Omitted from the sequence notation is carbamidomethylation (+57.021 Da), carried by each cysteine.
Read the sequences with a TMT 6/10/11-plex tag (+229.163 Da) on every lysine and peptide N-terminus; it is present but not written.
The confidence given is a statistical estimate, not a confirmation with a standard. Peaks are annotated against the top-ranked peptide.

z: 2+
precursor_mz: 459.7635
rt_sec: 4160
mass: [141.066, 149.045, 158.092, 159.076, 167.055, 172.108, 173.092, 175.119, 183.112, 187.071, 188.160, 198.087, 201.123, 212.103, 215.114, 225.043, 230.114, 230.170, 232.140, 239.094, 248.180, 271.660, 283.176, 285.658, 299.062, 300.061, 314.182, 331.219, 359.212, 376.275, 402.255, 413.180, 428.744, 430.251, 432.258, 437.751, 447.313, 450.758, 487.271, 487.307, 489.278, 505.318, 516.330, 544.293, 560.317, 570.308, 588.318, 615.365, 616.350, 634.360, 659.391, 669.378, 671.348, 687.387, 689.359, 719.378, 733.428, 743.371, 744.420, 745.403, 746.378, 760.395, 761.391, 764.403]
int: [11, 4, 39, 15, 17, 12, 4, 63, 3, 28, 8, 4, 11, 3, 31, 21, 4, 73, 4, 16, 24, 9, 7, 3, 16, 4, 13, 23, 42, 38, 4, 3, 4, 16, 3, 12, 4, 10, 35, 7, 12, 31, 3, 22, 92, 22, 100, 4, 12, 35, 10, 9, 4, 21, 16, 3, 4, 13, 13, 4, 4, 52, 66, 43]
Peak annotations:
ion	m/z
y1+	175.12
y2+	232.14
y4+	432.26
y5+	489.28
y6+	560.32
b1+	359.21
b2+	430.25
b3+	487.27
b4+	588.32
b5+	687.39
y1-NH3+	158.09
y2-NH3+	215.11
y3-NH3+	314.18
b4-H2O+	570.31
b5-H2O+	669.38
a1+	331.22
a2+	402.26
a5+	659.39
prec-H2O++	450.76
internal-GT-H2O	141.07
internal-GT	159.08
internal-TV-H2O	183.11
internal-TV	201.12
internal-AGT-H2O	212.10
internal-AGT	230.11
cleaved tag	230.17
Possible peptides:
1) EAGTVGR (prob. 99%)
Modifications: only the fixed ones; Formula: C35[13C]4H68N11[15N]O13; Monoisotopic mass: 917.5133 Da; Bond coverage: 6 of 6; Protein match: Ketosamine-3-kinase (FN3KRP, Q9HA64); Precursor neutral mass: 917.512 Da

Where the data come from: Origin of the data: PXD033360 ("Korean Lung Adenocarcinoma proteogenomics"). organism=Homo sapiens. Sample details: material: lung tissue; clinical group: never-smoker lung adenocarcinoma without EGFR or ALK alteration; extract: tryptic peptides, high-pH reversed-phase fraction, global proteome; fraction: 13. Peptides were produced with trypsin as the protease. Precursors were fragmented using HCD; instrument: Q Exactive.